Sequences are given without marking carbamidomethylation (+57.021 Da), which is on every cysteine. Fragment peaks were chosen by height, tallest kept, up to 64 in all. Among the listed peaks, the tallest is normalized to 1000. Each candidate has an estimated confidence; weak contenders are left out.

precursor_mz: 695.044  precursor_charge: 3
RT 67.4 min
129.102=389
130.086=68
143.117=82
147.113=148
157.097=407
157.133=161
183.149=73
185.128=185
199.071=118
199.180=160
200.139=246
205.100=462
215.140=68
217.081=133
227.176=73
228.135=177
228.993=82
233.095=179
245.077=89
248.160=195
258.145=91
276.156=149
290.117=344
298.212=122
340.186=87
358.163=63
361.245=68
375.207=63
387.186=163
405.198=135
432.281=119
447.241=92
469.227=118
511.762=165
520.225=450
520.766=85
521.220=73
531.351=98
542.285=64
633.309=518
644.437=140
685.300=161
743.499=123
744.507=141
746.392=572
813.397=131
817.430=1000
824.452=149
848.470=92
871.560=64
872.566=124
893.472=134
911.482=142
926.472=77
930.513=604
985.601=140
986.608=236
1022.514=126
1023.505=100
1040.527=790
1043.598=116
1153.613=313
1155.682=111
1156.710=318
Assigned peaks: 129.102 = y_1-H2O, 130.086 = y_1-NH3, 147.113 = y_1, 157.133 = internal-IA-CO, 185.128 = internal-IA, 199.071 = internal-ES-H2O, 199.180 = internal-II-CO, 200.139 = a_2, 217.081 = internal-ES, 227.176 = internal-II, 228.135 = b_2, 245.077 = internal-DE, 258.145 = y_2-H2O, 276.156 = y_2, 298.212 = internal-IIA, 340.186 = internal-PLE, 358.163 = internal-IDE, 387.186 = y_3-H2O, 405.198 = y_3, 447.241 = b_8-H2O 2+, 469.227 = internal-PLEE, 511.762 = b_9-H2O 2+, 520.225 = y_4, 520.766 = b_9 2+, 633.309 = y_5, 685.300 = internal-PLEESE, 746.392 = y_6, 817.430 = y_7, 824.452 = b_7, 893.472 = b_8-H2O, 911.482 = b_8, 930.513 = y_8, 1022.514 = b_9-H2O, 1023.505 = b_9-NH3, 1040.527 = b_9, 1043.598 = y_9, 1153.613 = b_10
Peptide call: NLKPLEESEIIAIIDEEK (99%)
Mods: none
Molecular formula: C92H155N21O33
Matched intensity: 67%
Stretches of unproven order: N1-L2, K3-E7
Further peaks fit a co-eluting peptide: TMGLNQVIVAITK (2+), giving 233.095 = b_2, 248.160 = y_2, 290.117 = b_3, 361.245 = y_3, 432.281 = y_4, 531.351 = y_5, 644.437 = y_6, 743.499 = y_7, 871.560 = y_8, 985.601 = y_9

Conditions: The protease used was trypsin. Spectra from Orbitrap Exploris 480, fragmentation method HCD.